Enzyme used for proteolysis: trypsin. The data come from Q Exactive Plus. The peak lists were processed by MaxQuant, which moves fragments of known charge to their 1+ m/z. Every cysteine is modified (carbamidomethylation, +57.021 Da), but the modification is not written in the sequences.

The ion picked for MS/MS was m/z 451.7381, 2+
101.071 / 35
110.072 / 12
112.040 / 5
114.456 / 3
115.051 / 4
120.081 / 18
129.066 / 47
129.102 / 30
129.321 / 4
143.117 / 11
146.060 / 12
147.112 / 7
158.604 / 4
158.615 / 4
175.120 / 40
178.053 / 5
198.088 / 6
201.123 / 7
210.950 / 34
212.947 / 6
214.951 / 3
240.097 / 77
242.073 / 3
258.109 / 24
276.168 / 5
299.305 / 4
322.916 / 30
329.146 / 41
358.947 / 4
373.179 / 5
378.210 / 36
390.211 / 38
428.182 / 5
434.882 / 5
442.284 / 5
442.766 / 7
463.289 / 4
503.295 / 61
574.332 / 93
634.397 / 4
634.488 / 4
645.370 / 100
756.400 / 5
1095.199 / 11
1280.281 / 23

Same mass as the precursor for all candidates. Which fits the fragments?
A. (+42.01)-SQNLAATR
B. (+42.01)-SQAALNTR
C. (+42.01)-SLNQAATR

B.

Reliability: high
Peaks accounted for: 101.071: immonium Q | 175.120: y1 | 240.097: b2-18 | 258.109: b2 | 276.168: y2 | 329.146: b3 | 378.210: y7-18(2+) | 390.211: y3 | 503.295: y4 | 574.332: y5 | 645.370: y6 | 756.400: y7-17